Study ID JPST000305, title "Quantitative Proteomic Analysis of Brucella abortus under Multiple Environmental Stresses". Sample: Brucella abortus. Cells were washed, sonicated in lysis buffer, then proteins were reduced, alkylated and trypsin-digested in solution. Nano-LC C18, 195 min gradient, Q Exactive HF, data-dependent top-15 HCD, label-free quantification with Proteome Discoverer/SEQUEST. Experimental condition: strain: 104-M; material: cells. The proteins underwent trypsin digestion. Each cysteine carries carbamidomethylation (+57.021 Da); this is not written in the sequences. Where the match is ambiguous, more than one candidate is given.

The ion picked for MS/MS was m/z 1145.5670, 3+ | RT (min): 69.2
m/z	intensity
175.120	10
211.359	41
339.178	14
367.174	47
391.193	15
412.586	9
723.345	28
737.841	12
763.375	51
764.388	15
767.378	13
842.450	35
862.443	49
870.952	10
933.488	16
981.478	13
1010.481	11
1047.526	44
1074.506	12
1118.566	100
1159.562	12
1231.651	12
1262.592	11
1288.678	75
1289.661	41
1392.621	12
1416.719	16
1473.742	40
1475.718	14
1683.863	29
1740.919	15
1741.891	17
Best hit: TAGHPEYGHAAGIETTTGPLGQGIANAVGMAISER
Confidence: strong
Modified residues: none | Calculated monoisotopic mass: 3433.6685 Da | Bond coverage: 15 of 34 | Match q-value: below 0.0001
Marked peaks:
  175.120 y1
  339.178 a4
  367.174 b4
  391.193 y3
  737.841 b15-18(2+)
  763.375 y7
  842.450 y17(2+)
  862.443 y8
  870.952 y18(2+)
  933.488 y9
  981.478 b20(2+)
  1047.526 y10
  1118.566 y11
  1231.651 y12
  1262.592 b13
  1288.678 y13
  1416.719 y14
  1473.742 y15
  1683.863 y17
  1740.919 y18